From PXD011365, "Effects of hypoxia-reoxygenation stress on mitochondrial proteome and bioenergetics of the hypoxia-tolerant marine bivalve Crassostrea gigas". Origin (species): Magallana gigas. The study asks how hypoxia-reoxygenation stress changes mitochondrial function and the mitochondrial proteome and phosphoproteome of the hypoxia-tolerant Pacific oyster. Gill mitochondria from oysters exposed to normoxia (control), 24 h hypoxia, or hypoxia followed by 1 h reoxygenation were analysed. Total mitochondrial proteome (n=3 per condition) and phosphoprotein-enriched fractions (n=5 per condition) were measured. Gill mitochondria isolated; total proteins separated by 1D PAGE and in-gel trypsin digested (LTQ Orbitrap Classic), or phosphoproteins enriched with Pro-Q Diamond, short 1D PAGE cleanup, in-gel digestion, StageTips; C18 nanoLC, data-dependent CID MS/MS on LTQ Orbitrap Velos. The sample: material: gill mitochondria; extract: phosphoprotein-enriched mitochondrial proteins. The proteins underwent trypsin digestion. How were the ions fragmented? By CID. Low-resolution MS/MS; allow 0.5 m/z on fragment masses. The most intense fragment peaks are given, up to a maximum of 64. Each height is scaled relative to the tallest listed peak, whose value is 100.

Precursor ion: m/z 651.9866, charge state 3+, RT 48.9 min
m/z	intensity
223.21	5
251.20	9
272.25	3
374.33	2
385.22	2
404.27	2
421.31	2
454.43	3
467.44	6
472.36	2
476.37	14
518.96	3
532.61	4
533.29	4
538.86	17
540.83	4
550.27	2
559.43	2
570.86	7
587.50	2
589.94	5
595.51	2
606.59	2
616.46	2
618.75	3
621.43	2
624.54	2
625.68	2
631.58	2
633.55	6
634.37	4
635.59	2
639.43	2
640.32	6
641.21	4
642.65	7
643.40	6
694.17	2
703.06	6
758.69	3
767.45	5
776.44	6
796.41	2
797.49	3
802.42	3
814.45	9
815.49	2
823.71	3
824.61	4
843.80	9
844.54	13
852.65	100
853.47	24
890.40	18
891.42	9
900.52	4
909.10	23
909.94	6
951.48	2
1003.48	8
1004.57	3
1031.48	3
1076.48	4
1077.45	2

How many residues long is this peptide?
16 residues.

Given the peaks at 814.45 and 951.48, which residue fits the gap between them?
Between the peaks lies a gap of 137.03, matching histidine (H), for which the residue mass is 137.06.

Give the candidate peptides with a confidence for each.
HIGIEYTHINNEEQTR
ID confidence: 99%

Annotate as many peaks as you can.
ion	m/z
y3	404.27
y4	533.29
y6	776.44
y7	890.40
y8	1003.48
y9++	570.86
y14++	852.65
y15++	909.10
b2	251.20
b4	421.31
b7	814.45
b8	951.48
b8++	476.37
b10++	589.94
b7-H2O	796.41
a2	223.21
y14-H2O++ or y14-NH3++	843.80
b7 iso1	815.49
y7 iso1	891.42
y8 iso1	1004.57

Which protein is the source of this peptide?
2-oxoglutarate dehydrogenase, mitochondrial (A0A8W8HM48), residues 188 to 203; the same sequence is also encoded elsewhere (other genes: 3).

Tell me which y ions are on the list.
y3, y4, y6, y7, y8, y9, y14 and y15.